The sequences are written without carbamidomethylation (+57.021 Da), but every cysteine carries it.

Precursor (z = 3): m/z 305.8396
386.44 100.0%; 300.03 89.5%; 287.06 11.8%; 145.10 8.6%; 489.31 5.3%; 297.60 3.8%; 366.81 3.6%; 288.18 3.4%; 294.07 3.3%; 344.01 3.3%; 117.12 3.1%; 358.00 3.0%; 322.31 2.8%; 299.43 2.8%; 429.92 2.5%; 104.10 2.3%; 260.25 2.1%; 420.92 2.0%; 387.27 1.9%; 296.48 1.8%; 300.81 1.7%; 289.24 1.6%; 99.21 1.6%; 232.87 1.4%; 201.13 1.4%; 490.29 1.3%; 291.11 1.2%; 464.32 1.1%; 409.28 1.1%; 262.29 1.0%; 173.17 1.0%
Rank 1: GSGLHFAVK [confident, 99%]
Share of listed intensity explained: 48%
Backbone bonds with an ion: 3 of 8
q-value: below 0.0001
Order not shown by the fragments: L4-K9
Marked peaks:
386.44  y(7)²⁺
287.06  y(8)³⁺
145.10  b(2)
117.12  a(2)
358.00  y(6)²⁺
429.92  y(8)²⁺

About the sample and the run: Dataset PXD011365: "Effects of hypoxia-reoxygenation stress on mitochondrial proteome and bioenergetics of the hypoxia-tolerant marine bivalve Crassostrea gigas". Sample origin: Magallana gigas. Conditions of this sample: material: gill mitochondria; extract: phosphoprotein-enriched mitochondrial proteins. The digesting enzyme was trypsin. Low-resolution MS/MS; allow 0.5 m/z on fragment masses.